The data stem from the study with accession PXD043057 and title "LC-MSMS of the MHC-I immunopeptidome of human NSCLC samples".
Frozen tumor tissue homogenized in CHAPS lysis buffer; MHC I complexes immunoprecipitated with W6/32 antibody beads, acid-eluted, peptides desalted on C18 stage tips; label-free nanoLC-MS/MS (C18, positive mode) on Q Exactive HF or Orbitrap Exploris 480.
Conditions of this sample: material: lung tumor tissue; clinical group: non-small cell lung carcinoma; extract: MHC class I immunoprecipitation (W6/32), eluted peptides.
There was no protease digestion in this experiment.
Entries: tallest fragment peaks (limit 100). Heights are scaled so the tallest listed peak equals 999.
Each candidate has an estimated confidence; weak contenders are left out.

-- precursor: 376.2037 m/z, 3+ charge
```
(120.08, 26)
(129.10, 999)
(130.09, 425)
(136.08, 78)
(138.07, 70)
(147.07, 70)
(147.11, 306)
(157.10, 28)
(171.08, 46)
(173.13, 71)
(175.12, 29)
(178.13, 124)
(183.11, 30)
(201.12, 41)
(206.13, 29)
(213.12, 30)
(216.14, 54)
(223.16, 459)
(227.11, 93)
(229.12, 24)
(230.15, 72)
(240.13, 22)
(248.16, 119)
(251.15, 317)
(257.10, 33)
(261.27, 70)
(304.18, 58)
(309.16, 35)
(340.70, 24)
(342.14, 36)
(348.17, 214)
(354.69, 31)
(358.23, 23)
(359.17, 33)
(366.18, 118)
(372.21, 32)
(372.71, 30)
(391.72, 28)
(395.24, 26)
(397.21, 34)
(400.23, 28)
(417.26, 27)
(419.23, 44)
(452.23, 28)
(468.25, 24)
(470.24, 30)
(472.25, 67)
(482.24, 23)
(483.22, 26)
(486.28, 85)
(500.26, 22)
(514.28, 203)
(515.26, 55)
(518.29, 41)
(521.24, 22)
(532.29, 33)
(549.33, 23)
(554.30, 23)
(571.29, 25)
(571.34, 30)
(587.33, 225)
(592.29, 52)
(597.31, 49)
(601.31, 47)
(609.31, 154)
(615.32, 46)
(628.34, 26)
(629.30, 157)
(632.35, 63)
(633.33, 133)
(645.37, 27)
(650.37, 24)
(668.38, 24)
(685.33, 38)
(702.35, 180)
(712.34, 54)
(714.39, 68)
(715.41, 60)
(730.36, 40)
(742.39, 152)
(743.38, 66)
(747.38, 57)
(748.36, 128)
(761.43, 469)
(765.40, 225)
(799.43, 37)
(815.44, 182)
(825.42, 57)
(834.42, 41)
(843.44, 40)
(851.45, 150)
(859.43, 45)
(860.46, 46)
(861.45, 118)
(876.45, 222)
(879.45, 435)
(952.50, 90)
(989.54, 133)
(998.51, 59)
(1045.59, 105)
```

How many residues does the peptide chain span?
Residue count: 9.

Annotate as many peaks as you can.
ion	m/z
y1 +K	147.11
y4 +KNE	518.29
y6 +RS	761.43
y7 +D	876.45
y8 +L	989.54
b2 +HL	251.15
b3 +D	366.18
b5 +RS	609.31
b7 +KN	851.45
y1-H2O	129.10
y1-NH3	130.09
y6-H2O++	372.21
y6-NH3++	372.71
y7-NH3	859.43
b3-H2O	348.17
b5-NH3	592.29
b7-NH3	834.42
b8-NH3++	482.24
a2	223.16
int(DRS)	359.17
int(LDRS)	472.25
int(RSKN)	486.28

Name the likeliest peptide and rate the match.
HLDRSKNEK
Confidence: 98%
Other contenders: none in contention

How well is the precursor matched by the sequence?
Using the theoretical m/z of 376.2036, one obtains an error of +0.2 ppm.

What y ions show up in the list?
y1, y4, y6, y7 and y8.

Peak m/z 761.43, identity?
The peak at m/z 761.43 belongs to y6, i.e. the last 6 residues (RSKNEK), charge 1+.